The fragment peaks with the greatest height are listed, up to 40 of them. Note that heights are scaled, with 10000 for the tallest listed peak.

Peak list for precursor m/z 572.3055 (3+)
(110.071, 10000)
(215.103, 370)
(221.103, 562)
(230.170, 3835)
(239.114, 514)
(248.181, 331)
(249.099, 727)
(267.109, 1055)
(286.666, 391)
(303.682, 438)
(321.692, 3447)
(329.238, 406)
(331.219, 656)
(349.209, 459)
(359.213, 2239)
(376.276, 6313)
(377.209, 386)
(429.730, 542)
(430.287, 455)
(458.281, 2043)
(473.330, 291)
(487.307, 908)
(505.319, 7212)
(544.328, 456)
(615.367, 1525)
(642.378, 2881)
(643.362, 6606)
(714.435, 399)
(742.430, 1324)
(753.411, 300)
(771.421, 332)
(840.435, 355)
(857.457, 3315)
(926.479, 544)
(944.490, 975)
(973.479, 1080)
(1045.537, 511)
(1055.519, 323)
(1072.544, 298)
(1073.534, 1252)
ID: [TMT6plex]-EVNAVDSEHEK[TMT6plex] (prob. 0.99)
PTMs: a TMT 6/10/11-plex tag on the N-terminus and a TMT 6/10/11-plex tag on K11
Formula: C67[13C]8H121N17[15N]2O26
Calculated mass: 1713.8939 Da
Intensity explained: 96%
Cleavages seen: 9 of 10
Measured neutral mass: 1713.895 Da
Order taken from the database: N3-A4
Matched peaks:
(110.071, 10000) Imm-H
(215.103, 370) int. VD
(221.103, 562) unknown
(230.170, 3835) whole tag
(239.114, 514) int. EH-CO
(248.181, 331) unknown
(249.099, 727) int. EH-H2O
(267.109, 1055) int. EH
(286.666, 391) unknown
(303.682, 438) unknown
(321.692, 3447) y3++
(329.238, 406) unknown
(331.219, 656) a1
(349.209, 459) unknown
(359.213, 2239) b1
(376.276, 6313) y1
(377.209, 386) y4-H2O++
(429.730, 542) y5++
(430.287, 455) a2
(458.281, 2043) b2
(473.330, 291) unknown
(487.307, 908) y2-H2O
(505.319, 7212) y2
(544.328, 456) a3
(615.367, 1525) a4
(642.378, 2881) y3
(643.362, 6606) b4
(714.435, 399) a5
(742.430, 1324) b5
(753.411, 300) y4-H2O
(771.421, 332) y4
(840.435, 355) b6-NH3
(857.457, 3315) b6
(926.479, 544) b7-H2O
(944.490, 975) b7
(973.479, 1080) y6
(1045.537, 511) a8
(1055.519, 323) b8-H2O
(1072.544, 298) y7
(1073.534, 1252) b8

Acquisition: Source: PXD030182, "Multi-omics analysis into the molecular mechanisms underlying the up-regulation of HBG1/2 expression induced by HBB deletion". Species sampled: Homo sapiens. Experimental condition: strain: HUDEP2; material: cells; mixed conditions: wild type and HBB knockout. The peptides result from digestion with trypsin. Instrument: LTQ Orbitrap; fragmentation: HCD.